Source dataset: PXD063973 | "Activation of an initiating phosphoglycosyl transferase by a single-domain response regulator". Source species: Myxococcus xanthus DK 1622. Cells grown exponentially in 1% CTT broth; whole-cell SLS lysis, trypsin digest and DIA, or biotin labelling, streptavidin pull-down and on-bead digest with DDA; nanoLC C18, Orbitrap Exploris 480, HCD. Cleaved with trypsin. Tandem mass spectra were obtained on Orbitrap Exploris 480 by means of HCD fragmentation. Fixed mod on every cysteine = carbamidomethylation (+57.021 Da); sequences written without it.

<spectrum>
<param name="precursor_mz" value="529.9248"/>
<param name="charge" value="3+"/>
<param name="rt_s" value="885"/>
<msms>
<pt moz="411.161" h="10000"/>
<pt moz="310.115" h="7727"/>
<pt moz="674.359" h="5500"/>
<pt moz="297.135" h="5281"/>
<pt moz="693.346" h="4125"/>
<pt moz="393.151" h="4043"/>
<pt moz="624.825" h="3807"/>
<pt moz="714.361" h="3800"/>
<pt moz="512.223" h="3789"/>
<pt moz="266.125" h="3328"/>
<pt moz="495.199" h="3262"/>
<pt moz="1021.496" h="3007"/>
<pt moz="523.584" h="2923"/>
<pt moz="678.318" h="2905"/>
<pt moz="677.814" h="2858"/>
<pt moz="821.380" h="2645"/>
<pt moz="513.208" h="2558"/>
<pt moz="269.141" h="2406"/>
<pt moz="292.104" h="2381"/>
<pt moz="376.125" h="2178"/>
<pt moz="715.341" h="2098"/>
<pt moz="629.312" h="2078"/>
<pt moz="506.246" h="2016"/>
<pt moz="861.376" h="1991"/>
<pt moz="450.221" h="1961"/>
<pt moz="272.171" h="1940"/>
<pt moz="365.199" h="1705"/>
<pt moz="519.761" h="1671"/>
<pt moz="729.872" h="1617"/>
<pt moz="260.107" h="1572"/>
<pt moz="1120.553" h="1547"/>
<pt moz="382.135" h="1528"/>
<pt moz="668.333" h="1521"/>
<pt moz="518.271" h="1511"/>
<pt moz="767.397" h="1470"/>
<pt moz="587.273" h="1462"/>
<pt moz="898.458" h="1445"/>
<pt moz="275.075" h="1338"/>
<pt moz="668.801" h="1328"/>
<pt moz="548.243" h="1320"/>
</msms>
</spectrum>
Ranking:
1. AMGAHVTVFSHTDSK (secure, 99%)
PTMs: none
Formula: C68H106N20O22S
Calculated mass: 1586.7511 Da
Intensity explained: 29%
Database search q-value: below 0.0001
Source protein: Oxidoreductase, zinc-binding dehydrogenase family (MXAN_7323, Q1CVY7)
Protein's organism: Myxococcus xanthus
Neutral mass: 1586.753 Da
Assigned peaks: y13++ 693.346; int(GAH) 266.125; y9 1021.496; b13++ 13C 678.318; b13++ 677.814; y7 821.380; y11++ 629.312; y14+++ 506.246; y4 450.221; b3 260.107; y10 1120.553; b8 767.397; y5 587.273; b13-H2O++ 668.801